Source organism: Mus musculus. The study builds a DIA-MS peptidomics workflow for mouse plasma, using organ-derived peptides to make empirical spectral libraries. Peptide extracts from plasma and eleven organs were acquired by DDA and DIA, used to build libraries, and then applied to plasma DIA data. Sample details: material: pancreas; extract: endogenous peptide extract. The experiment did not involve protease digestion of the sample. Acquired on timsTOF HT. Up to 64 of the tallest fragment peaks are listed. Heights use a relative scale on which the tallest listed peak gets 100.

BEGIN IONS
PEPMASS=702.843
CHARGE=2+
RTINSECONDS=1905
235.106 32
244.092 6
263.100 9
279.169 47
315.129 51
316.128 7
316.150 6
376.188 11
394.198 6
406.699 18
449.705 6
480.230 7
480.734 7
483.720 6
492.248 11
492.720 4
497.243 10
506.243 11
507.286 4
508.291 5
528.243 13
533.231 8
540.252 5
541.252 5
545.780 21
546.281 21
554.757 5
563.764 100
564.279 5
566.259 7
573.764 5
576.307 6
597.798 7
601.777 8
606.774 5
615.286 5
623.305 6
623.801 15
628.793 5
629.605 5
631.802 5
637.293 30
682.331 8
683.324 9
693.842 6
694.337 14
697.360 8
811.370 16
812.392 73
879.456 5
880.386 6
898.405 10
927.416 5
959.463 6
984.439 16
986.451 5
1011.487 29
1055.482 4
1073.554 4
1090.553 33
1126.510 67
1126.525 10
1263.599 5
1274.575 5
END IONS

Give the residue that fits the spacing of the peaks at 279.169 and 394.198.
gap=115.029; residue=aspartate (D); residue mass=115.027

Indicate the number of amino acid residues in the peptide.
The peptide has 13 residues.

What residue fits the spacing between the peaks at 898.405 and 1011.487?
The observed gap, 113.082, agrees with the residue mass of leucine or isoleucine (L/I), 113.084.

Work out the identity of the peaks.
b11++ 563.76; b11+ 1126.51; b4+ 315.13; y2+ 279.17; y9+ 1090.55; b12++ 637.29; b10+ 1011.49; y9++ 13C 546.28; y9++ 545.78; b8+ 811.37; precursor-NH3++ 694.34; y3-H2O+ 376.19; b10++ 506.24; b10-H2O++ 497.24; b9+ 898.41; b7+ 682.33; PNRESL internal 697.36; precursor-H2O++ 693.84; b9++ 449.71; y3+ 394.20; b9-H2O+ 880.39; AGD internal 244.09; SLD internal 316.15; y5-H2O+ 576.31; b12-NH3++ 628.79; y7+ 879.46; y11++ 631.80; b11-H2O++ 554.76; y4+ 507.29

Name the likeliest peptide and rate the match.
AAGDPNRESLDFL, 99%